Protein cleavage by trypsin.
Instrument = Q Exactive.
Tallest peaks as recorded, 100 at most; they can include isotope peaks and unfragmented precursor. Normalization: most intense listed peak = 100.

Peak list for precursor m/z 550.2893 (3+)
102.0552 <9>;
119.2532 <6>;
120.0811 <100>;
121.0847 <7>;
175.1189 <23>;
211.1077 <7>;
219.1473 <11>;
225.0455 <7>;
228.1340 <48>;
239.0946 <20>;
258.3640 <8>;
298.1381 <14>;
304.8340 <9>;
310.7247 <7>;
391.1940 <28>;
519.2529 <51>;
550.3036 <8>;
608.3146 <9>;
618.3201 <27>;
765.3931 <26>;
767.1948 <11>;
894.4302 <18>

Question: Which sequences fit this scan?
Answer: {"LNVLDSIEFVQSER": "99%"}

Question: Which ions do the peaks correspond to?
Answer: 102.0552 = imm(E); 120.0811 = imm(F); 121.0847 = imm(F) M+1; 175.1189 = y1; 211.1077 = b2-NH3; 228.1340 = b2; 391.1940 = y3; 519.2529 = y4; 618.3201 = y5; 765.3931 = y6; 894.4302 = y7

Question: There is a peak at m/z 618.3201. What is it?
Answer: mz=618.3201; ion=y5; description=the last 5 residues (VQSER), charge 1+

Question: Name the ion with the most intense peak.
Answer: m/z 120.0811 corresponds to imm(F), i.e. the immonium ion of phenylalanine.